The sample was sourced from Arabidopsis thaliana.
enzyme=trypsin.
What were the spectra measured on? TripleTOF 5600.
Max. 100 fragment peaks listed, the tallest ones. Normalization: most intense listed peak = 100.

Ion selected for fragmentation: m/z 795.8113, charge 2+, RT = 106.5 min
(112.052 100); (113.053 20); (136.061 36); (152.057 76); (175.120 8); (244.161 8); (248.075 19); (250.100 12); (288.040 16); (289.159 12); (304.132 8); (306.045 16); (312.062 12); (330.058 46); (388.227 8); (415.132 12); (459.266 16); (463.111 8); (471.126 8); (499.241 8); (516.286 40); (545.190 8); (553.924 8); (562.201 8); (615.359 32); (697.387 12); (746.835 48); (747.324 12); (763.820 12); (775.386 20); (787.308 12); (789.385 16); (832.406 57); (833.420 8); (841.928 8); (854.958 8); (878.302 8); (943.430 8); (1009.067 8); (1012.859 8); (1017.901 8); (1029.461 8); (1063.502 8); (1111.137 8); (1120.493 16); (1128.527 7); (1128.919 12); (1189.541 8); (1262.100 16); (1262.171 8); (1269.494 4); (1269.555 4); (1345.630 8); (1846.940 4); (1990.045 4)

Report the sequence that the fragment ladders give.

Precursor m/z = 795.8113, charge = 2+, neutral mass = 1589.608 Da.

y series from the C-terminal end, starting value H2O + H+ (19.018):
y1 175.120: +156.102 = R
y2 289.159: +114.039 = N
y3 388.227: +99.068 = V
y4 459.266: +71.039 = A
y5 516.286: +57.020 = G
y6 615.359: +99.073 = V
y7 775.386: +160.027 = C(+57.02)
y8 832.406: +57.020 = G
y10 1120.493: +288.087 = a gap consistent with C(+57.02) + Q
Gap from the last y ion to MH+: 470.12 = a gap (residues unknown)

b-ion series, N-terminus onward, starting at 1.007 (a proton):
b? 304.132: +303.125 = a gap consistent with M(+15.99) + R
b? 471.126: +166.994 = S(+79.97)

Sequence with mass gaps: {303.125}S[Phospho]{288.087}GC[Carbamidomethyl]VGAVNR.

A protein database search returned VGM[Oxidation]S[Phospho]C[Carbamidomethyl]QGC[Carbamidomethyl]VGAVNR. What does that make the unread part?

Gap 303.125 -> VGM[Oxidation] (303.125)
Gap 288.087 -> C[Carbamidomethyl]Q (288.089)
Peptide mass: 1589.615 Da (calculated).

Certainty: 99%
Fragment ions: 175.120 is y1 | 289.159 is y2 | 304.132 is b3 | 388.227 is y3 | 459.266 is y4 | 471.126 is b4 | 516.286 is y5 | 615.359 is y6 | 775.386 is y7 | 832.406 is y8 | 943.430 is y9-17 | 1120.493 is y10